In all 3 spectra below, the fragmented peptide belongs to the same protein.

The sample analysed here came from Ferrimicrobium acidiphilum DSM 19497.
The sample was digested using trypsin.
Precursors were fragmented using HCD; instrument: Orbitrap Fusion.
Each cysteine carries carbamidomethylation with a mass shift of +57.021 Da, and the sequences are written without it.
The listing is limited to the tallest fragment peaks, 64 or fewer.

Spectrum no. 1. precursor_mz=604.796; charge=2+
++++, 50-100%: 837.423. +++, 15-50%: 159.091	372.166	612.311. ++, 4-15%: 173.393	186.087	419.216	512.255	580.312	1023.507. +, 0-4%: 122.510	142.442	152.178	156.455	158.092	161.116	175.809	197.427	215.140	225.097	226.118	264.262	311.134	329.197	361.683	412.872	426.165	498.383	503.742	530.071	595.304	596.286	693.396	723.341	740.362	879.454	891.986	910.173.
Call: NAWPQPGEGPR (very strong)
Peak annotations:
a2	158.09
Imm-W	159.09
b2	186.09
internal PQ	226.12
y3	329.20
y7-H2O^2	361.68
b3	372.17
y8^2	419.22
y9-NH3^2	503.74
y9^2	512.26
p-NH3^2	596.29
y6	612.31
y7-NH3	723.34
y7	740.36
y8	837.42
y9	1023.51

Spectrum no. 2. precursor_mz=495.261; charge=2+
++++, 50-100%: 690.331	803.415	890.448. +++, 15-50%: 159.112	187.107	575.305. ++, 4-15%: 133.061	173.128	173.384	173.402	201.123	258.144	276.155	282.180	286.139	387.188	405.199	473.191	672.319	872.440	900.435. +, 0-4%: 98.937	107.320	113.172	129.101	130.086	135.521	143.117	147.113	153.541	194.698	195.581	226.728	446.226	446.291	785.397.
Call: VSLDGLEEK (very strong)
Peak annotations:
y1-H2O	129.10
y1-NH3	130.09
y1	147.11
a2	159.11
internal SL-CO	173.13
b2	187.11
internal SL	201.12
y2-H2O	258.14
y2	276.16
b3-H2O	282.18
internal LDG	286.14
y3-H2O	387.19
y3	405.20
y5	575.31
y6-H2O	672.32
y6	690.33
y7-H2O	785.40
y7	803.42
y8-H2O	872.44
y8	890.45

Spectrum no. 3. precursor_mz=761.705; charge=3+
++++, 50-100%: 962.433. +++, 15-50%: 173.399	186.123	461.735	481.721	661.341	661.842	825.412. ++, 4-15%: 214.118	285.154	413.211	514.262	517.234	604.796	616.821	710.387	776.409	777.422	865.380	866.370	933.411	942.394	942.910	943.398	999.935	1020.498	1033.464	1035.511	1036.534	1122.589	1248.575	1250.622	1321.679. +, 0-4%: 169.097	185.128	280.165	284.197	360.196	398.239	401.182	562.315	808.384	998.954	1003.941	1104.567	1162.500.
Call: REDLPVDPLSQAPGGFDEGQR (very strong)
Peak annotations:
internal AP	169.10
y3	360.20
b3	401.18
b7^2	413.21
b8^2	461.74
y9^2	481.72
b4	514.26
y10^2	517.23
b11-H2O^2	616.82
b12^2	661.34
b12^2 isotope	661.84
b6	710.39
b7-NH3	808.38
b7	825.41
y8	865.38
y9	962.43
y10	1033.46
b10-H2O	1104.57
b10	1122.59
y12	1248.58
b11	1250.62
b12	1321.68

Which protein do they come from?
Valine--tRNA ligase (valS, A0A0D8FVX9).

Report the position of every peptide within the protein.
VSLDGLEEK (8-16), REDLPVDPLSQAPGGFDEGQR (470-490), NAWPQPGEGPR (767-777).

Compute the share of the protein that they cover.
5% of the protein: 41 of 873 residues.